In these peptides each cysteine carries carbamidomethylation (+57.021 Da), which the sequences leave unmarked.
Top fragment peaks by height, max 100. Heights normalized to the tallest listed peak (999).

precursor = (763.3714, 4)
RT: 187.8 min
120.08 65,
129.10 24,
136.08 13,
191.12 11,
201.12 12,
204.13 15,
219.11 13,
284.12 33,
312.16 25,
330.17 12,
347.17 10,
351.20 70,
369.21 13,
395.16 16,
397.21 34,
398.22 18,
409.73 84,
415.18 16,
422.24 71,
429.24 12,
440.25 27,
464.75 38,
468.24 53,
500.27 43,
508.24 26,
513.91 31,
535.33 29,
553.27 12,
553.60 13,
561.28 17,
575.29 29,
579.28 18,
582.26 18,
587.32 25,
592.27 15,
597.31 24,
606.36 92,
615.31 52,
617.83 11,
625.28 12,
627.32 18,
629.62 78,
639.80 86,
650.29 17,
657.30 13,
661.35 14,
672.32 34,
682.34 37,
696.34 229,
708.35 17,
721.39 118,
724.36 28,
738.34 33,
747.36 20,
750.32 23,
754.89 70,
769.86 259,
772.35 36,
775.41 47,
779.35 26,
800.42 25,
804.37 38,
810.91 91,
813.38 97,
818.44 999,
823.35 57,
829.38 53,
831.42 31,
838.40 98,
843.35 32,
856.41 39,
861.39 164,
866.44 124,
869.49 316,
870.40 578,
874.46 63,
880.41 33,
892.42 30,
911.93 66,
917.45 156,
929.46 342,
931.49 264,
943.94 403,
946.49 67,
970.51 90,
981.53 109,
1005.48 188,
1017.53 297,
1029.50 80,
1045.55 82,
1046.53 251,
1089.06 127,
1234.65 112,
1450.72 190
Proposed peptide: LKEEPVSNHDELM(+15.99)SNFFAQPDALAFGK - 99%
Modified residues: oxidation on M13; Elemental formula: C136H204N34O44S; Precursor error: +2.4 ppm; Share of listed intensity explained: 51%; Measured neutral mass: 3049.456 Da; Order not fixed by the main ion series: L1-E4, P5-D10, A18-Q19, G26-K27
What each peak is: 818.44: y8; 870.40: b15 2+; 943.94: b16 2+; 1017.53: y10; 769.86: b13 2+; 696.34: b12 2+; 861.39: b15-H2O 2+; 721.39: y7; 813.38: b14 2+; 606.36: y6; 639.80: b11 2+; 409.73: y8 2+; 629.62: b16 3+; 422.24: y4; 351.20: y3; 120.08: Imm-F; 468.24: internal PDALA; 500.27: b4; 804.37: b14-H2O 2+; 464.75: y9-H2O 2+; 397.21: internal PDAL; 284.12: internal PDA; 575.29: b10 2+; 535.33: y5; 129.10: y1-H2O; 650.29: internal PVSNHD; 204.13: y2; 219.11: internal FA; 191.12: internal FA-CO; 347.17: internal FAQ

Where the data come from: The study covers Homo sapiens and Toxoplasma gondii RH. Sample details: strain: RH AP2XII-1 mAID / AP2XI-2 mAID; material: infected human foreskin fibroblast cells; genotype: AP2XII-1 and AP2XI-2 conditional double knockdown (auxin-inducible degron); treatment: indole-3-acetic acid (AP2 depletion); time: 48 h; medium: DMEM with 10% fetal bovine serum. Proteins were proteolysed with trypsin. The instrument was Q Exactive HF.